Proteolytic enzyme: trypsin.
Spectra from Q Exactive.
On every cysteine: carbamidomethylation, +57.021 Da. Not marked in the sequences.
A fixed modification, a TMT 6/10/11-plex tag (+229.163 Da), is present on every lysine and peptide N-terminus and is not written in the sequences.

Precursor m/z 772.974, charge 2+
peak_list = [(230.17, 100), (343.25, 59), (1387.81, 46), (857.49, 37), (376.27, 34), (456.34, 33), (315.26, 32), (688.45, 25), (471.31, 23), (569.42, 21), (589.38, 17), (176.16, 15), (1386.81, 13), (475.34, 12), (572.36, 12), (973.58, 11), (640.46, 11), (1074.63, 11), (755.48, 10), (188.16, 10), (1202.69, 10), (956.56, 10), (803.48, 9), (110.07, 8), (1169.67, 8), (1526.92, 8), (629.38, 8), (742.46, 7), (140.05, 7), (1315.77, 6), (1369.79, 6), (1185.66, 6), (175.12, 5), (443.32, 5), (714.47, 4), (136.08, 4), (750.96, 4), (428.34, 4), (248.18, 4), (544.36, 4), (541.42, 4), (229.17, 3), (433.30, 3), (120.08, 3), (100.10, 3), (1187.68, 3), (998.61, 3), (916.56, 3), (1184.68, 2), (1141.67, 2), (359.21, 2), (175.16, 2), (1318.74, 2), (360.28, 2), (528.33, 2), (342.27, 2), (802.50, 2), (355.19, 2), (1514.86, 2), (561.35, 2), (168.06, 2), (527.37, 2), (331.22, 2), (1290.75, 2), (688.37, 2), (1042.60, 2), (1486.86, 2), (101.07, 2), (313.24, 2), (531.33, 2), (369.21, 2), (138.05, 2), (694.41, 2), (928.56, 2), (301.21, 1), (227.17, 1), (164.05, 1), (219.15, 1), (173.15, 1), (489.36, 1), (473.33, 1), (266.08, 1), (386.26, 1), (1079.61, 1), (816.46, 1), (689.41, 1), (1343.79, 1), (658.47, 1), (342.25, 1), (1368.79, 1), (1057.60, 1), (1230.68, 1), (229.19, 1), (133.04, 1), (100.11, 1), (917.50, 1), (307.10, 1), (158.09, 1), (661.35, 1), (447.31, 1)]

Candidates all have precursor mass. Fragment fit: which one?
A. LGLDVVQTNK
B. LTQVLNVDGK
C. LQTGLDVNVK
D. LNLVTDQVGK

Candidate C.

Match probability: 0.99
Annotation: 101.07 is immonium Q, 230.17 is whole tag, 315.26 is a1, 343.25 is b1, 376.27 is y1, 443.32 is a2, 471.31 is b2, 475.34 is y2, 544.36 is a3, 572.36 is b3, 589.38 is y3, 629.38 is b4, 688.45 is y4, 714.47 is a5, 742.46 is b5, 803.48 is y5, 857.49 is b6, 916.56 is y6, 928.56 is a7, 956.56 is b7, 973.58 is y7, 1057.60 is y8-NH3, 1074.63 is y8, 1141.67 is a9, 1169.67 is b9, 1184.68 is y9-H2O, 1185.66 is y9-NH3, 1202.69 is y9